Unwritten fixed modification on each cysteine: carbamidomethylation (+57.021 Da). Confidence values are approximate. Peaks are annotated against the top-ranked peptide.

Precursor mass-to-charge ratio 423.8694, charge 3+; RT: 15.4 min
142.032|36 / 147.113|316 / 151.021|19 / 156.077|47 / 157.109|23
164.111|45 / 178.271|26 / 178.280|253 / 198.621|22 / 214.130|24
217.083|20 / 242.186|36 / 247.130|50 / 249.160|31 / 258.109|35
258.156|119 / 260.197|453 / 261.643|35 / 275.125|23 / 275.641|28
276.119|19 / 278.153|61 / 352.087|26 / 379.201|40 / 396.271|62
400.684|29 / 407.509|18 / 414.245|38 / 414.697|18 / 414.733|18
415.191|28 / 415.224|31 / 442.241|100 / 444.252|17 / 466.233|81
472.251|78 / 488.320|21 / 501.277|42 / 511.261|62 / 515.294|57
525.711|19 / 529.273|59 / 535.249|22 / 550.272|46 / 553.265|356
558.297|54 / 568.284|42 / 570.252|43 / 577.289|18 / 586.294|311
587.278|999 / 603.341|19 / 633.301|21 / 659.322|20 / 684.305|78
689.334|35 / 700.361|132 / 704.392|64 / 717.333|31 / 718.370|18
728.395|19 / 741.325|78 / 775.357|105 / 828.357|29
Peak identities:
* 147.113 = y1
* 258.109 = int. SST-18
* 258.156 = b2
* 276.119 = int. SST
* 278.153 = y2
* 379.201 = y3
* 414.245 = a4
* 442.241 = b4
* 466.233 = y4
* 501.277 = a5
* 511.261 = b5-18
* 529.273 = b5
* 535.249 = y5-18
* 553.265 = y5
* 558.297 = a6
* 568.284 = b6-18
* 586.294 = b6
* 684.305 = y6
* 717.333 = b7
* 741.325 = y7
* 828.357 = y8
Best candidate: RTPSSGMSSTMK
Probability: 99%
Mods: none
Formula: C49H88N16O19S2
Theoretical neutral mass: 1268.5853 Da
Mass error: +0.8 ppm
Matched intensity: 39%
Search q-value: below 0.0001
Observed mass: 1268.586 Da
Stretches of unproven order: R1-T2, P3-S4

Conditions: The study's record names Homo sapiens and Mus musculus. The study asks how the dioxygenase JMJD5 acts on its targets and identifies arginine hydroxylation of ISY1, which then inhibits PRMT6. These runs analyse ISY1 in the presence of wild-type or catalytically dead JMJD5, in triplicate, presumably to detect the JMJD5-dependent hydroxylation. Conditions of this sample: genotype: JMJD5 catalytically dead mutant. The protease used was trypsin. MS/MS on Orbitrap Fusion Lumos, fragmentation by HCD.